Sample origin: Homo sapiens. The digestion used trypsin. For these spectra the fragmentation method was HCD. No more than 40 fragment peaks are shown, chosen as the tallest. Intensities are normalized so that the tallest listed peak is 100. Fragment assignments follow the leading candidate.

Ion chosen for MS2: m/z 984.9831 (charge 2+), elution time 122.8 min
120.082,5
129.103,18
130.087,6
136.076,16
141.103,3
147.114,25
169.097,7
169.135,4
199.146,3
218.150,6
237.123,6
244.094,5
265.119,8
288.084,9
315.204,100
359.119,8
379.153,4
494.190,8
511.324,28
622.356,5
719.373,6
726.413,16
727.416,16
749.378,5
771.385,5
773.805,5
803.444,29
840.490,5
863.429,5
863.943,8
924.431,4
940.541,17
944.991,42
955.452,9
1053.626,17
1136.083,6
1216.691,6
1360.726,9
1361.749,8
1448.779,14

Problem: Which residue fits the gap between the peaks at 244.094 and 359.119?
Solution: The gap equals 115.025 and corresponds to aspartate (D), which has a residue mass of 115.027.

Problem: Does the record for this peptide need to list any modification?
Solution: Yes. Modification entry: deamidation on N2.

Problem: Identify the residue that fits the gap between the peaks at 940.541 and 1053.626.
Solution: A gap of 113.085 fits leucine or isoleucine (L/I), residue mass 113.084.

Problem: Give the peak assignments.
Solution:
* 147.114 = y1 +K
* 218.150 = y2 +A
* 315.204 = y3 +P
* 511.324 = y5 +PV
* 726.413 = y7 +SQ
* 940.541 = y9 +TL
* 1053.626 = y10 +L
* 1216.691 = y11 +Y
* 1360.726 = y13 +GS
* 863.429 = y16^2 +DYS
* 244.094 = b3 +AN[Deamidated]G
* 359.119 = b4 +D
* 129.103 = y1-18
* 130.087 = y1-17
* 622.356 = y6-17
* 141.103 = int. PA-28
* 169.097 = int. PA
* 288.084 = int. N[Deamidated]GD
* 136.076 = imm Y

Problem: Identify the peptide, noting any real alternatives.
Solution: AN[Deamidated]GDYSGSYLTLSQPVPAK
Confidence in the match: 99%
Could also be: n/a

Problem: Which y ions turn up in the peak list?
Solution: y1, y2, y3, y5, y7, y9, y10, y11, y13 and y16.

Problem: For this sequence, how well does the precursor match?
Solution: The calculated value is m/z 984.9811, and the resulting error is +2.0 ppm.